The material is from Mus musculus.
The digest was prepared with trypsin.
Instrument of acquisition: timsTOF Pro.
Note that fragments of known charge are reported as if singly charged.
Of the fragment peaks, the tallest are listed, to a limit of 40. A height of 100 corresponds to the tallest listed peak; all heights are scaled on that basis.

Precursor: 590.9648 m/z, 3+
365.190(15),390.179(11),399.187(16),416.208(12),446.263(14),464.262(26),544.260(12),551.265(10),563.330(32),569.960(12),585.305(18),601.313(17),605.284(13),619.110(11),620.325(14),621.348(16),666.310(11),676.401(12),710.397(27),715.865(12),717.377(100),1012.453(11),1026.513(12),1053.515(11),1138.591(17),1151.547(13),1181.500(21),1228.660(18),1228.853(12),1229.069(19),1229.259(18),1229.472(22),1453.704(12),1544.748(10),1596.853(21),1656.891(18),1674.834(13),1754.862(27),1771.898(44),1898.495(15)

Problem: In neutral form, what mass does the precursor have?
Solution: Neutral mass = 3 × (m/z − 1.00728) = 1769.873 Da.

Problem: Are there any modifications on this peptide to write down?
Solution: The answer is yes: dehydration on T7 and oxidation on M8.

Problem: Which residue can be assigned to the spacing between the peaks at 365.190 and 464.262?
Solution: The peaks are 99.072 apart, matching valine (V) with residue mass 99.068.

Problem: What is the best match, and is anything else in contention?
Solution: NLHVVFT(-18.01)M(+15.99)NPSSEGLK
Match probability: 90%
Other contenders: nothing close

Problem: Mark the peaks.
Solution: 446.26 is y4+; 620.33 is y6+; 717.38 is y7+; 416.21 is y8++; 365.19 is b3+; 464.26 is b4+; 563.33 is b5+; 710.40 is b6+

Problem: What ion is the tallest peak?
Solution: At m/z 717.377: y7+, corresponding to the last 7 residues (PSSEGLK), charge 1+.

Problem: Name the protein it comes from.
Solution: Cytoplasmic dynein 1 heavy chain 1 (Dync1h1, Q9JHU4), residues 3059 to 3074.

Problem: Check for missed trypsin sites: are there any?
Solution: Missed sites: 0.